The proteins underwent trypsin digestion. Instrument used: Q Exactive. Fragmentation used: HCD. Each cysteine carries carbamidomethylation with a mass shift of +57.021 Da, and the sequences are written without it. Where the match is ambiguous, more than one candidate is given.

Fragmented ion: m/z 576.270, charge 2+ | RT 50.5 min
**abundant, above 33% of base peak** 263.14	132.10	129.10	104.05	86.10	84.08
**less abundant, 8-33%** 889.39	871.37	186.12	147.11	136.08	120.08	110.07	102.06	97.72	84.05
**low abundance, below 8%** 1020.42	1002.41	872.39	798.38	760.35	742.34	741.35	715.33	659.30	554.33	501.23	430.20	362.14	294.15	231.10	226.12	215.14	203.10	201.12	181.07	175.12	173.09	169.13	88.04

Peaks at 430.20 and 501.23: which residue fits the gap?
Here the gap is 71.03, a match for alanine (A) with its residue mass of 71.04.

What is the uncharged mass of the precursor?
Subtract 1.00728 from the m/z and multiply the result by 2: 1150.525 Da.

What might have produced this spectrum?
GKDEASATEML [high]

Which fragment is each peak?
84.05 (immonium E-H2O), 84.08 (immonium K-NH3), 86.10 (immonium L/I), 88.04 (immonium D), 102.06 (immonium E), 104.05 (immonium M), 132.10 (y1), 173.09 (int. AT), 186.12 (b2), 203.10 (int. TE-CO), 231.10 (int. TE), 263.14 (y2), 362.14 (int. TEM), 430.20 (b4), 501.23 (b5), 659.30 (b7), 742.34 (b8-H2O), 760.35 (b8), 871.37 (b9-H2O), 889.39 (b9), 1002.41 (b10-H2O), 1020.42 (b10)

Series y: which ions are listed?
y1 and y2.

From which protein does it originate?
Spectrin beta chain (NEMVEDRAFT_v1g165235, A7S1C0), residues 1601 to 1611.

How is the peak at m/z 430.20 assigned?
That's b4 at m/z 430.20, in other words the first 4 residues (GKDE), charge 1+.

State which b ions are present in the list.
b2, b4, b5, b7, b8, b9 and b10.